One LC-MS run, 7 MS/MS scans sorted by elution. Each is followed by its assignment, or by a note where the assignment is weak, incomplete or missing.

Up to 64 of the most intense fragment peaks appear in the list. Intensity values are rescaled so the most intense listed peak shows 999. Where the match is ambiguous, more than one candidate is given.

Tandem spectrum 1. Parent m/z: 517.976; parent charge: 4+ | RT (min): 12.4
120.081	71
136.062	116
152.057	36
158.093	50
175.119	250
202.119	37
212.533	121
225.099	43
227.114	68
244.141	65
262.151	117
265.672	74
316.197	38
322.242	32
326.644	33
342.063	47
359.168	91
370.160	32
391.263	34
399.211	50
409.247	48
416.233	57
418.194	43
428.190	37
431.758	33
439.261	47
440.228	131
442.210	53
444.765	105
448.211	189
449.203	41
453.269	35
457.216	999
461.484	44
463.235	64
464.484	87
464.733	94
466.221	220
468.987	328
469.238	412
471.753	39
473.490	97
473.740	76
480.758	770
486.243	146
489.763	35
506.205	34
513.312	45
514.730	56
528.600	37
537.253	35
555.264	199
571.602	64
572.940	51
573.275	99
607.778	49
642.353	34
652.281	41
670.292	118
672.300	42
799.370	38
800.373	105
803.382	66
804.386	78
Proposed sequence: [TMTpro]-S[Phospho]RESVDSRDS[Phospho]SHSR
Confidence in the match: uncertain
Other contenders: [TMTpro]-S[Phospho]RESVDS[Phospho]RDSSHSR (outside chance)
Fragment ions, taking the likeliest candidate: y(1) at 175.119, y(2) at 262.151, y(3) at 399.211, y(4) at 486.243, y(8)(2+) at 506.205, y(1)-17 at 158.093, y(2)-18 at 244.141, y(5)-98 at 555.264, y(6)-98 at 670.292, y(8)-98(2+) at 457.216, y(9)-98(2+) at 514.730, y(11)-98(2+) at 607.778, y(12)-98(2+) at 672.300, b(2)-98(2+) at 265.672, b(6)-98(2+) at 480.758, internal SH at 225.099, internal DSR at 359.168

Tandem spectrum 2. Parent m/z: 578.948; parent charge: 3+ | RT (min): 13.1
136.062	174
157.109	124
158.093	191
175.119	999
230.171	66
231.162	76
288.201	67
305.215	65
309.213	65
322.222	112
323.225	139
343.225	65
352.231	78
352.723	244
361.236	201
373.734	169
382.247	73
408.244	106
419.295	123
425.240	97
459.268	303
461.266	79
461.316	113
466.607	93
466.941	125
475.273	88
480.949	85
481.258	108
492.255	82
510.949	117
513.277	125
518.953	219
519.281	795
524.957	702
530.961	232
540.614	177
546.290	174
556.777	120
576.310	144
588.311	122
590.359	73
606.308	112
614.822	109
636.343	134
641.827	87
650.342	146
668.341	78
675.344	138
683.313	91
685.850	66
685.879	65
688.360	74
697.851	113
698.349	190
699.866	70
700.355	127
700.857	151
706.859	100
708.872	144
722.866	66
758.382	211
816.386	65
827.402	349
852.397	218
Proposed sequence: [TMTpro]-RERS[Phospho]M[Oxidation]SENAVR
Confidence in the match: probable
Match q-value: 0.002
Fragment ions: y(1) at 175.119, y(4) at 459.268, y(5) at 588.311, y(6) at 675.344, b(1) at 461.316, b(1)(2+) at 231.162, b(2) at 590.359, b(3)(2+) at 373.734, y(1)-18 at 157.109, y(1)-17 at 158.093, y(7)-64 at 758.382, b(4)-98(2+) at 408.244, precursor-98(3+) at 546.290, intact tag at 305.215

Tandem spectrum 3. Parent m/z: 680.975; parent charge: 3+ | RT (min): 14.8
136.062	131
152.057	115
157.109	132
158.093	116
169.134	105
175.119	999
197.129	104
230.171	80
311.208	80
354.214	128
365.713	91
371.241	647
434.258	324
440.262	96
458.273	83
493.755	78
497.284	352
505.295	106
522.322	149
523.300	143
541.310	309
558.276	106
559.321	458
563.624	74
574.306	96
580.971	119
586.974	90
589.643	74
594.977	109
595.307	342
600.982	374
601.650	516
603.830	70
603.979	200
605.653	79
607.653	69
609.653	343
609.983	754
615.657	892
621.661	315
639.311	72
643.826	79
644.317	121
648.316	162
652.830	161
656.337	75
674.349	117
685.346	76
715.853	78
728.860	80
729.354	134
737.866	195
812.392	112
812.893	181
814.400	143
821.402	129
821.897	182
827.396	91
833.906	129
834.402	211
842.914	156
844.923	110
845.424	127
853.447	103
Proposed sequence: [TMTpro]-EAS[Phospho]RESSRDTS[Phospho]PVR
Confidence in the match: outside chance
Other contenders: [TMTpro]-EAS[Phospho]RESS[Phospho]RDTSPVR (outside chance); [TMTpro]-EAS[Phospho]RES[Phospho]SRDTSPVR (outside chance); [TMTpro]-EAS[Phospho]RESSRDT[Phospho]SPVR (outside chance)
Fragment ions, taking the likeliest candidate: y(1) at 175.119, y(3) at 371.241, b(1) at 434.258, b(2) at 505.295, y(1)-18 at 157.109, y(1)-17 at 158.093, y(3)-17 at 354.214, y(4)-98 at 440.262, y(5)-98 at 541.310, y(6)-98 at 656.337, y(9)-98(2+) at 493.755, y(10)-98(2+) at 558.276, b(4)-98(2+) at 365.713, b(9)-98(2+) at 652.830, precursor-98(3+) at 648.316

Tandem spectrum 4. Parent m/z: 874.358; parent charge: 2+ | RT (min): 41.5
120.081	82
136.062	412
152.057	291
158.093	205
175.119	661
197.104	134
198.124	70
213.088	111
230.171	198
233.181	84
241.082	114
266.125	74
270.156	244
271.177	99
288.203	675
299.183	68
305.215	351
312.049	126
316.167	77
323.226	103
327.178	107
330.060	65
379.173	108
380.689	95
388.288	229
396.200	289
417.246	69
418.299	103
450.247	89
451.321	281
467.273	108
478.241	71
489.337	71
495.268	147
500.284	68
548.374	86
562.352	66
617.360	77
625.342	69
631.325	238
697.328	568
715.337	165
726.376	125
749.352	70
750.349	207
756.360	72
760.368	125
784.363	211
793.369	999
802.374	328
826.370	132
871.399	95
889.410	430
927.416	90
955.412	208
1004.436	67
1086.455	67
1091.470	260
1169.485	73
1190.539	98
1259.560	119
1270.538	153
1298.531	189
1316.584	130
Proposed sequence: [Acetyl]-ARGS[Phospho]VSDEEMM[Oxidation]ELR
Confidence in the match: probable
Other contenders: [Acetyl]-ARGSVS[Phospho]DEEMM[Oxidation]ELR (outside chance)
Fragment ions, taking the likeliest candidate: y(1) at 175.119, y(2) at 288.203, y(3) at 417.246, b(2) at 270.156, b(3) at 327.178, y(1)-17 at 158.093, y(2)-17 at 271.177, y(4)-64 at 500.284, y(5)-64 at 631.325, y(6)-64 at 760.368, y(7)-64 at 889.410, y(8)-64 at 1004.436, y(9)-64 at 1091.470, y(10)-64 at 1190.539, b(4)-98 at 396.200, b(5)-98 at 495.268, b(7)-98 at 697.328, b(8)-98 at 826.370, b(9)-98 at 955.412, b(10)-98 at 1086.455, a(3) at 299.183

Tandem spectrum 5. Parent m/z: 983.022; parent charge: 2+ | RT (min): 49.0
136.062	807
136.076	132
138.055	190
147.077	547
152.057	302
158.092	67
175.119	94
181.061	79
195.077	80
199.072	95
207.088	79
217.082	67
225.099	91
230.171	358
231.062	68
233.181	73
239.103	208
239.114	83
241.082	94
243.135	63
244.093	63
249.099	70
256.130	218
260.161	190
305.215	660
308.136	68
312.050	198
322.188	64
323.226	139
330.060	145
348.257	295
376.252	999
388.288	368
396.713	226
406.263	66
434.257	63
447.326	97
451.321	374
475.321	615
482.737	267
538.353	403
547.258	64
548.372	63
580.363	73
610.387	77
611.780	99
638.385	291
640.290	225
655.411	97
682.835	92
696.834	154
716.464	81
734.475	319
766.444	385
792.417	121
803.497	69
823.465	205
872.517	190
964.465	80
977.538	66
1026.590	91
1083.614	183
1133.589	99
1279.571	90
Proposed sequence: [TMTpro]-AVYQGPGSS[Phospho]PVK[TMTpro]S
Confidence in the match: probable
Other contenders: [TMTpro]-AVYQGPGS[Phospho]SPVK[TMTpro]S (outside chance)
Fragment ions, taking the likeliest candidate: y(2) at 538.353, y(4) at 734.475, b(1) at 376.252, b(2) at 475.321, b(3) at 638.385, b(4) at 766.444, b(5) at 823.465, b(7) at 977.538, y(4)-18 at 716.464, y(5)-98 at 803.497, b(9)-98 at 1133.589, a(1) at 348.257, a(2) at 447.326, a(3) at 610.387, Imm-Y at 136.076, intact tag at 305.215

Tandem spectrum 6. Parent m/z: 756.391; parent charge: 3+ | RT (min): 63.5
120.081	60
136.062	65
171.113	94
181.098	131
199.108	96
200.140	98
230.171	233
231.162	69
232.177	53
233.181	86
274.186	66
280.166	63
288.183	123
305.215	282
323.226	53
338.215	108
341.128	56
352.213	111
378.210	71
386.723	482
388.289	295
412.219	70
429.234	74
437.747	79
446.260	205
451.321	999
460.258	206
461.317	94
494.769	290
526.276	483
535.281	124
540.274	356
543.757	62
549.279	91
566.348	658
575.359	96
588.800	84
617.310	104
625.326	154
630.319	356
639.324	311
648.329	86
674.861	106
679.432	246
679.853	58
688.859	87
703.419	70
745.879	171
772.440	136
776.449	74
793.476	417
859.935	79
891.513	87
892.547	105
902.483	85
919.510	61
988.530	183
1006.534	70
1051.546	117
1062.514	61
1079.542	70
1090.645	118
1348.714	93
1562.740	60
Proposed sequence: [TMTpro]-RNQS[Phospho]FC[Carbamidomethyl]PTVNLDK[TMTpro]
Confidence in the match: secure
Fragment ions: y(1) at 451.321, y(2) at 566.348, y(3) at 679.432, y(4) at 793.476, y(5) at 892.547, y(7) at 1090.645, b(1) at 461.317, b(1)(2+) at 231.162, b(2) at 575.359, b(2)(2+) at 288.183, b(3) at 703.419, b(3)(2+) at 352.213, y(4)-17 at 776.449, b(4)-98 at 772.440, b(4)-98(2+) at 386.723, b(5)-98 at 919.510, b(5)-98(2+) at 460.258, b(6)-98 at 1079.542, b(6)-98(2+) at 540.274, b(7)-98(2+) at 588.800, b(8)-98(2+) at 639.324, b(9)-98(2+) at 688.859, b(10)-98(2+) at 745.879, b(12)-98(2+) at 859.935, internal PT-28 at 171.113, internal PT-18 at 181.098, internal PT at 199.108, internal PTVN at 412.219, Imm-F at 120.081, intact tag at 305.215

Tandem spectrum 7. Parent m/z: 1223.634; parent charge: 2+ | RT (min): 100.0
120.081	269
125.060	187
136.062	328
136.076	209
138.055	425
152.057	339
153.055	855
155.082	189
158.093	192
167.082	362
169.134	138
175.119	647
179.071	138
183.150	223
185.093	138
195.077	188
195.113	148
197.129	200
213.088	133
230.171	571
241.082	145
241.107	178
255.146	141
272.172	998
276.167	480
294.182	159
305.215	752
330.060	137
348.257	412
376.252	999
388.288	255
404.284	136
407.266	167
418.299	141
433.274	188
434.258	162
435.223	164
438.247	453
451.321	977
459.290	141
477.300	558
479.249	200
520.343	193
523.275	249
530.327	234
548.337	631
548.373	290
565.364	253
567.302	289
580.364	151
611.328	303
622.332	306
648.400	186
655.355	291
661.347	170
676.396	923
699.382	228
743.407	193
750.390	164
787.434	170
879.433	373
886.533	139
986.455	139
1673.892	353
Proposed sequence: [TMTpro]-ATAQPIIEILDEQPSPS[Phospho]PR
Confidence in the match: secure
Fragment ions: y(1) at 175.119, y(2) at 272.172, b(1) at 376.252, b(2) at 477.300, b(3) at 548.337, b(4) at 676.396, b(6) at 886.533, y(1)-17 at 158.093, y(2)-17 at 255.146, y(4)-98 at 438.247, y(6)-98 at 622.332, y(7)-98 at 750.390, y(8)-98 at 879.433, b(2)-18 at 459.290, b(3)-18 at 530.327, a(1) at 348.257, a(3) at 520.343, a(4) at 648.400, intact tag at 305.215

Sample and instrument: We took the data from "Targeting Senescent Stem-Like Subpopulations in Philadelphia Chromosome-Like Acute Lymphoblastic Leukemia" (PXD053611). Sample from Mus musculus. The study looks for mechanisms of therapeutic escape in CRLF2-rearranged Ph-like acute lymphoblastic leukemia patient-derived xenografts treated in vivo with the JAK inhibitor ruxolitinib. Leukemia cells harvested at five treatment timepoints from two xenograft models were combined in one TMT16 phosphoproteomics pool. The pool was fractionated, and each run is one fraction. Recorded for this sample: run type: fraction series; material: leukemia cells from xenograft; health: CRLF2-rearranged Ph-like B-cell acute lymphoblastic leukemia; treatment: ruxolitinib in vivo; extract: TiO2 phosphopeptide enrichment; mixed channels: ruxolitinib 0, 3, 7, 28, 56 days in two xenograft models; fraction: 3. Proteolysis was carried out with trypsin. Peptides were fragmented with HCD and the spectra were recorded on Q Exactive HF.